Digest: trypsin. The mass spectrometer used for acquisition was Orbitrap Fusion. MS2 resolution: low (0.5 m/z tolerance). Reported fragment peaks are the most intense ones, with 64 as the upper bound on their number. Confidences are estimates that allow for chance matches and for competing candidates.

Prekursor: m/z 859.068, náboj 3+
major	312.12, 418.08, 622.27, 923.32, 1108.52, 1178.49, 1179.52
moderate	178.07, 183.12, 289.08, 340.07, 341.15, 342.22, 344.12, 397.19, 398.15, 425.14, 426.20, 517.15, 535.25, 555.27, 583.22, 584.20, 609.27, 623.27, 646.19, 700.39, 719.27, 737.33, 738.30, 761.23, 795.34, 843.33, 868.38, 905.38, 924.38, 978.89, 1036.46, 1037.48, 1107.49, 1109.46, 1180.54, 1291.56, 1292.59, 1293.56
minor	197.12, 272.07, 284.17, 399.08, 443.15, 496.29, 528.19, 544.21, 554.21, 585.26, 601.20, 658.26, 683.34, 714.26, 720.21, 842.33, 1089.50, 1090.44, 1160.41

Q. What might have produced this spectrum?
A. (-17.03)-QAEIC(+57.02)QEVEDVLAAIWDSHGHGK (prob. 99%)

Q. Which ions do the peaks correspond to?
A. 183.12 b2, 284.17 a3, 312.12 b3, 341.15 y3, 397.19 a4, 398.15 y4, 399.08 y4 isotope, 425.14 b4, 517.15 y5-H2O, 535.25 y5, 554.21 y10^2, 622.27 y6, 623.27 y6 isotope, 646.19 y12^2, 719.27 y7-H2O, 737.33 y7, 842.33 b7, 905.38 y8-H2O, 923.32 y8, 924.38 y8 isotope, 1036.46 y9, 1037.48 y9 isotope, 1089.50 b19^2 or y10-H2O, 1107.49 y10, 1178.49 y11, 1291.56 y12

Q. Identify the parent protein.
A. Isocitrate dehydrogenase [NADP] (Tery_0071, Q11A94), residues 303 to 325.